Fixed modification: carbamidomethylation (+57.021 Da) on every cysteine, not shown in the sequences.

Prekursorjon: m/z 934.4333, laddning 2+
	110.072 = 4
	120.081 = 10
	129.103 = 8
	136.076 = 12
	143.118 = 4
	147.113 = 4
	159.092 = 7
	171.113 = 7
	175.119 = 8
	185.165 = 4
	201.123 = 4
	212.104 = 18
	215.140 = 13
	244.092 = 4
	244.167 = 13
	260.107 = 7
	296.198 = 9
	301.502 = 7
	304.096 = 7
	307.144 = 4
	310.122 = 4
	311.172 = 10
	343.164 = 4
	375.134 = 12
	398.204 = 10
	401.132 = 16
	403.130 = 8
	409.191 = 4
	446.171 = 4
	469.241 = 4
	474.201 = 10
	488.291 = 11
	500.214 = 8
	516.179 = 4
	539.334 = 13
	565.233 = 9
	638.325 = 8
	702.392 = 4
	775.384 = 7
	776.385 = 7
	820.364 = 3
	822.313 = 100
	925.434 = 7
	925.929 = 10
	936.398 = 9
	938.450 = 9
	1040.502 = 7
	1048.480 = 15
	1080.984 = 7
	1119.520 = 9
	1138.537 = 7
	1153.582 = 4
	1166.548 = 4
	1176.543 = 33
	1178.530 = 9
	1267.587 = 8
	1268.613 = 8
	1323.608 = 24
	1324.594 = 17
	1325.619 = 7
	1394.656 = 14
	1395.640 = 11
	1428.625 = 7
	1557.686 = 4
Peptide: VADGMAFGALLPCEECK
Confidence in the match: 0.90
Other contenders: n/a
Elemental formula: C79H126N20O26S3 | Error: +11.0 ppm | Bonds covered: 11 of 16 | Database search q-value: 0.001 | Protein match: Poly [ADP-ribose] polymerase 1 (PARP1, P26446) | Protein positions: 282-298 | Organism: Gallus gallus | Neutral mass: 1866.852 Da | Residues the ladder does not order: V1-A2, D3-G4, P12-C13
Peak labels: imm. F 120.08, y1-H2O 129.10, a2 143.12, y1 147.11, b2 171.11, int ADG 244.09, int GMA 260.11, int DGM 304.10, y2 307.14, b4 343.16, int ADGM 375.13, b5 474.20, int PCEE 516.18, y4 565.23, b9 820.36, y6 822.31, y8 1048.48, y9 1119.52, y10 1176.54, y11 1323.61, y12 1394.66

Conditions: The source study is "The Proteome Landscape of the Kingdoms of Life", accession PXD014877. Conditions of this sample: organism: Gallus gallus; fraction: high-pH fraction 7. The proteins underwent trypsin digestion. Note that the data were acquired on Q Exactive with HCD fragmentation.